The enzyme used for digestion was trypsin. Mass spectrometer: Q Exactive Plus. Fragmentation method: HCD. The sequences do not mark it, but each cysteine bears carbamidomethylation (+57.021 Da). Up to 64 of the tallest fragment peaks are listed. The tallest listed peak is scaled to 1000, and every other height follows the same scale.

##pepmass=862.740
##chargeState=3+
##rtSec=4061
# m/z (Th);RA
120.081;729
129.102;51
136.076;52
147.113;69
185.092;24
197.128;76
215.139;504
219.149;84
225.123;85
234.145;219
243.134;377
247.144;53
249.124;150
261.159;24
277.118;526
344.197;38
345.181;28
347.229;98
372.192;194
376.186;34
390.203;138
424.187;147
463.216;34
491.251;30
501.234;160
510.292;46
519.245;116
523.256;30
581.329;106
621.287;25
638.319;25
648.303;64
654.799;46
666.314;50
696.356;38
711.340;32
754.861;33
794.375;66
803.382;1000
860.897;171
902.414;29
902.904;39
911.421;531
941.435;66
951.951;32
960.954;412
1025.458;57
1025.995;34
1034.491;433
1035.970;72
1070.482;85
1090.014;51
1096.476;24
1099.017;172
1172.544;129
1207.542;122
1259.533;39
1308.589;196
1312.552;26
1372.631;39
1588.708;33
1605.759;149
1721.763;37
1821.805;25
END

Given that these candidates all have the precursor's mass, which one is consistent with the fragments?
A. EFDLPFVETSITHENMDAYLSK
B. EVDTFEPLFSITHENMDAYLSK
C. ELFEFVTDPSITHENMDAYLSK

Answer: C
The b and y ions that match come to 14 for A, 13 for B and 25 for C.

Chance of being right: 99%
Peak identities:
ion	m/z
imm F	120.081
y1-18	129.102
imm Y	136.076
y1	147.113
PS internal	185.092
a2	215.139
FV-28 internal	219.149
b2-18	225.123
y2	234.145
b2	243.134
FV internal	247.144
FE-28 internal	249.124
LF internal	261.159
FE internal	277.118
y3	347.229
b3-18	372.192
EFV internal	376.186
b3	390.203
FEF internal	424.187
FVTD internal	463.216
a4	491.251
b4-18	501.234
y4	510.292
b4	519.245
FEFV internal	523.256
y5	581.329
a5	638.319
b5-18	648.303
y11^2+	654.799
b5	666.314
y6	696.356
y12^2+	711.340
y13^2+	754.861
y14-18^2+	794.375
y14^2+	803.382
y15^2+	860.897
y16-18^2+	902.414
y16-17^2+	902.904
y16^2+	911.421
y8	941.435
y17-18^2+	951.951
y17^2+	960.954
y18^2+	1034.491
y9	1070.482
y19-18^2+	1090.014
y19^2+	1099.017
y20^2+	1172.544
y10	1207.542
y11	1308.589
y14	1605.759